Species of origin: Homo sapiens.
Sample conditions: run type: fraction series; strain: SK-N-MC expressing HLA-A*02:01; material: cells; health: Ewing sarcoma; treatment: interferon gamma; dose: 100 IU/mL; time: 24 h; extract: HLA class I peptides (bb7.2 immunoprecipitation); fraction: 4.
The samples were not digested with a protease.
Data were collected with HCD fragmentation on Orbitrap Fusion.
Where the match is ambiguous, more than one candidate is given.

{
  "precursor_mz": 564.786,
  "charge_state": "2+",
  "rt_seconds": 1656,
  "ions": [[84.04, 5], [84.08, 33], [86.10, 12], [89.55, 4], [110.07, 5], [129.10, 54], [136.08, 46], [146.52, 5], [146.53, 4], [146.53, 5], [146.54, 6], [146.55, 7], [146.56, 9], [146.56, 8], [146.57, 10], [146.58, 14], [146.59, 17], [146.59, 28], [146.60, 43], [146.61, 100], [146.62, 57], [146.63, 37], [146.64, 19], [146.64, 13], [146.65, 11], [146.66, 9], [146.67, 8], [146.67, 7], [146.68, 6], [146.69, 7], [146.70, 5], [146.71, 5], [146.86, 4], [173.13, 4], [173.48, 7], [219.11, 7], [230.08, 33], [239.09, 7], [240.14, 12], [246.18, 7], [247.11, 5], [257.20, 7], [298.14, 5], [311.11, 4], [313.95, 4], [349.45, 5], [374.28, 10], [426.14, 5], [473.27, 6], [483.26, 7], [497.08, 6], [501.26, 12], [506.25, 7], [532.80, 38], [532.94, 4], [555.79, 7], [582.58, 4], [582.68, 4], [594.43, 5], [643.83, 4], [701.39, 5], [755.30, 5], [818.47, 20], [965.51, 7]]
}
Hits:
1. YM(ox)DSLEKKV	99%
Modifications: oxidation on M2
Calculated mass: 1127.5533 Da
Matched intensity: 21%
Backbone bonds with an ion: 6 of 8
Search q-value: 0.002
Source protein: Cyclic AMP-responsive element-binding protein 3-like protein 2 (CREB3L2, Q70SY1)
Location: 318-326
Protein's organism: Homo sapiens
Precursor neutral mass: 1127.557 Da
Order not shown by the fragments: S4-E6
Peak labels:
84.04,E-H2O immonium
84.08,K-NH3 immonium
86.10,L/I immonium
136.08,Y immonium
246.18,y2
247.11,b2-CH4SO
311.11,b2
374.28,y3
426.14,b3
483.26,y8^2+
506.25,b8^2+
555.79,precursor-H2O^2+
755.30,b6
818.47,y7
965.51,y8